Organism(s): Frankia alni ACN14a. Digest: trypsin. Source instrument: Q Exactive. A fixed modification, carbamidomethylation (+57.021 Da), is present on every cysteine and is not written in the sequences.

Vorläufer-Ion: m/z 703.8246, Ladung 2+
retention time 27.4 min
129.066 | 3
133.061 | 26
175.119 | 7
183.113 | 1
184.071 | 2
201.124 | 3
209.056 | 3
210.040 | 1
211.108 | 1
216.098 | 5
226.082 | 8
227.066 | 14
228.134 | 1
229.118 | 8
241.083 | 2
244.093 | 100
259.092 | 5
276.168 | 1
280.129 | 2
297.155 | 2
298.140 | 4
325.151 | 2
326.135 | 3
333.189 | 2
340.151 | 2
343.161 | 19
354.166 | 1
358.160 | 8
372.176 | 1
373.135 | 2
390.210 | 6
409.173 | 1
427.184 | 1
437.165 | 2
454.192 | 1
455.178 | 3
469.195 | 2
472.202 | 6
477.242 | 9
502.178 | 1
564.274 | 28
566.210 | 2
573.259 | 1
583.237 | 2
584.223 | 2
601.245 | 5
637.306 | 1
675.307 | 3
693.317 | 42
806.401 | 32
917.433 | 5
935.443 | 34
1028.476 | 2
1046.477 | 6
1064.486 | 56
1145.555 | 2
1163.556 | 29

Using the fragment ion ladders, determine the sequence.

The neutral mass of the precursor (m/z 703.8246, 2+) is 1405.635 Da.

y series from the C-terminal end, starting value H2O + H+ (19.018):
y1 175.119: +156.101 = R
y2 276.168: +101.049 = T
y3 333.189: +57.021 = G
y4 390.210: +57.021 = G
y5 477.242: +87.032 = S
y6 564.274: +87.032 = S
y7 693.317: +129.043 = E
y8 806.401: +113.084 = L/I
y9 935.443: +129.042 = E
y10 1064.486: +129.043 = E
y11 1163.556: +99.070 = V
From the end of the y ladder to the whole peptide (MH+): 243.09 = tentatively D + Q, or E + N, or G + W, order unknown

The b series is read from the N-terminus and starts from a proton (1.007):
b2 244.093: +243.086 = tentatively D + Q, or E + N, or G + W, order unknown
b3 343.161: +99.068 = V
b4 472.202: +129.041 = E
b5 601.245: +129.043 = E

Reading, N- to C-terminus: {243.086}VEELESSGGTR (unresolved stretches are given as masses). Any L could be I.

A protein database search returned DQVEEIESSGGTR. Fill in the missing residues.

The gap of 243.086 is DQ, calculated 243.086.
Whole peptide: calculated 1405.632 Da, measured 1405.635.

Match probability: 99%
Peak labels: {"y1": 175.119, "int(VE-CO)": 201.124, "int(VE-H2O)": 211.108, "a2": 216.098, "b2-H2O": 226.082, "b2-NH3": 227.066, "int(QV)": 228.134, "int(VE)": 229.118, "int(EE-H2O)": 241.083, "b2": 244.093, "int(EE)": 259.092, "y2": 276.168, "b3-H2O": 325.151, "b3-NH3": 326.135, "y3": 333.189, "int(VEE-H2O)": 340.151, "b3": 343.161, "int(EEI-H2O)": 354.166, "int(VEE)": 358.160, "int(EEI)": 372.176, "y4": 390.210, "b4-H2O": 454.192, "b4-NH3": 455.178, "b4": 472.202, "y5": 477.242, "y6": 564.274, "b5-H2O": 583.237, "b5-NH3": 584.223, "b5": 601.245, "y12-H2O 2+": 637.306, "y7-H2O": 675.307, "y7": 693.317, "y8": 806.401, "y9-H2O": 917.433, "y9": 935.443, "y10-H2O": 1046.477, "y10": 1064.486, "y11": 1163.556}